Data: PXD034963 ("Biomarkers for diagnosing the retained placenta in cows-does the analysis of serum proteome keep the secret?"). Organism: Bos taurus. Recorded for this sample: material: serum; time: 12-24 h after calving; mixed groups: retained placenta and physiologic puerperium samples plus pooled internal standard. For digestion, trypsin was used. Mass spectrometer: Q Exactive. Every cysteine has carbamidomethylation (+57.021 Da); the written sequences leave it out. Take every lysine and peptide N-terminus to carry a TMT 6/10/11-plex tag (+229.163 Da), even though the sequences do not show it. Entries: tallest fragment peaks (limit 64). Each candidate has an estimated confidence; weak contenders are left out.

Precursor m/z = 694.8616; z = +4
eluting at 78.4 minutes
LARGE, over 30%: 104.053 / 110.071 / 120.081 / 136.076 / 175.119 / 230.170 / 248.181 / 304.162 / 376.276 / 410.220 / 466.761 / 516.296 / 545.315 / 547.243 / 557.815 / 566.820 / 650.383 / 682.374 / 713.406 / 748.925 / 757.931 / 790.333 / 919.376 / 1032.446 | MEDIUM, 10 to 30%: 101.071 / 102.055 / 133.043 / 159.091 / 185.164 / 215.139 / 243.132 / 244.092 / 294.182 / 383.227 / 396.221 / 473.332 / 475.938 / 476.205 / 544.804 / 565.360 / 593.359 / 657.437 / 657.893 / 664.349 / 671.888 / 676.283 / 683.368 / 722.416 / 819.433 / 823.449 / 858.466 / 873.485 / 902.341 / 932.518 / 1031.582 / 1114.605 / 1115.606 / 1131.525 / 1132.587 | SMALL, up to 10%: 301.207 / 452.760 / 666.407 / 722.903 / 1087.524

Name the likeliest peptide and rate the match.
SLDHHIVTPLTAMVIENEAGDER (0.99)

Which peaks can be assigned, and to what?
{"imm(E)": 102.06, "imm(M)": 104.05, "imm(H)": 110.07, "y1": 175.12, "internal-LT": 215.14, "whole tag": 230.17, "internal-IE": 243.13, "internal-EN": 244.09, "y2": 304.16, "internal-PLTA": 383.23, "b5++": 410.22, "b6++": 466.76, "y4": 476.21, "b7++": 516.30, "b3": 545.32, "y5": 547.24, "b8-H2O++": 557.82, "b8++": 566.82, "b10++": 671.89, "y6": 676.28, "b4": 682.37, "b11-H2O++": 713.41, "b11++": 722.42, "b12-H2O++": 748.93, "b12++": 757.93, "y7": 790.33, "b5": 819.43, "b13++": 823.45, "y8-NH3": 902.34, "y8": 919.38, "b6": 932.52, "b7": 1031.58, "y10": 1131.53}

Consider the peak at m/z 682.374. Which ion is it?
Peak at m/z 682.374, assigned b4: the first 4 residues (SLDH), charge 1+.

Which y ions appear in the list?
y1, y2, y4, y5, y6, y7, y8 and y10.

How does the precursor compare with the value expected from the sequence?
The error is +3.9 ppm relative to the theoretical m/z of 694.8589.